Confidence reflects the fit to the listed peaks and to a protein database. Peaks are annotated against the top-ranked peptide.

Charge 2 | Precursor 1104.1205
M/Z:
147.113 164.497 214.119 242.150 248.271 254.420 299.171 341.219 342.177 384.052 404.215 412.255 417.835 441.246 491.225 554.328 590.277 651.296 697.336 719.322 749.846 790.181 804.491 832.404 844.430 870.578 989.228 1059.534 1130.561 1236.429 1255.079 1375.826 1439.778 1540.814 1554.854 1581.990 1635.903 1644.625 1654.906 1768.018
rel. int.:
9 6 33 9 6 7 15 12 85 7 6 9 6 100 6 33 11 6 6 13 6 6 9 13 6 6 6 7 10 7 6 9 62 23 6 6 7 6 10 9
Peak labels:
* 147.113 = y(1)+
* 214.119 = b(2)+
* 242.150 = LQ internal
* 299.171 = LAN internal
* 341.219 = LQV internal
* 342.177 = b(3)+
* 404.215 = y(3)+
* 412.255 = LANI internal
* 441.246 = b(4)+
* 554.328 = b(5)+
* 590.277 = y(5)+
* 719.322 = y(6)+
* 832.404 = y(7)+
* 1059.534 = y(9)+
* 1130.561 = y(10)+
* 1375.826 = b(13)+
* 1439.778 = y(13)+
* 1540.814 = y(14)+
* 1635.903 = y(15)-H2O+
Possible sequences:
* (carb)-GLQVLLTPVLANILEADQEK: firm, 99%
Modified residues: carbamylation on the N-terminus
Theoretical neutral mass: 2206.2209 Da
Precursor mass error: +2.5 ppm
Explained intensity: 77%
Backbone bonds with an ion: 13 of 19
Organism: Homo sapiens
Precursor neutral mass: 2206.226 Da
Residues whose order the peaks leave open: G1-L2, P8-L10, N12-I13, A16-D17, Q18-E19

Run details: Organism: Homo sapiens. Recorded for this sample: clinical group: histologically normal; time: adult; material: CD4+ T cells; extract: basic reversed-phase peptide fractionation; method: basic reversed-phase fractionation, LTQ Orbitrap Elite; fraction: 03. Digestion protease: trypsin. Which fragmentation method? HCD.